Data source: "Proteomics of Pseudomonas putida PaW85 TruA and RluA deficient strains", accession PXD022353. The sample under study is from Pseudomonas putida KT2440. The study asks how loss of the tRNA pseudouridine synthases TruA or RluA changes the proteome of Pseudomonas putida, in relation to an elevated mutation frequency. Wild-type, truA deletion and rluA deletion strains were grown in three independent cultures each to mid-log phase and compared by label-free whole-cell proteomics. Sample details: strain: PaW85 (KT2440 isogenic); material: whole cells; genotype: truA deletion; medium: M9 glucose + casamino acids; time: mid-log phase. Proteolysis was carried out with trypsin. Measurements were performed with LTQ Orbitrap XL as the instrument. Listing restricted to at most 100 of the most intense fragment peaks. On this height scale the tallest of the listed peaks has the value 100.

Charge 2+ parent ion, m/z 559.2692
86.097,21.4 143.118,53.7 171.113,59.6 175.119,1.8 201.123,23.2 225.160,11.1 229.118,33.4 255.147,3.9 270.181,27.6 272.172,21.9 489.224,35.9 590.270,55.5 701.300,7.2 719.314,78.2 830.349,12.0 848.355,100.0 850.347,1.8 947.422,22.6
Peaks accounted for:
175.119	y1
272.172	y2
489.224	y4
590.270	y5
719.314	y6
848.355	y7
947.422	y8
171.113	b2
270.181	b3
255.147	y2-17
701.300	y6-18
830.349	y7-18
143.118	a2
201.123	VE-28 internal
229.118	VE internal
86.097	immonium L/I
Top hit: GLVEETGC(+57.02)PR (confidence 0.99)
Molecular formula: C45H76N14O17S; Theoretical neutral mass: 1116.5234 Da; Backbone bonds with an ion: 7 of 9; Residues the ladder does not order: G1-L2, G7-C8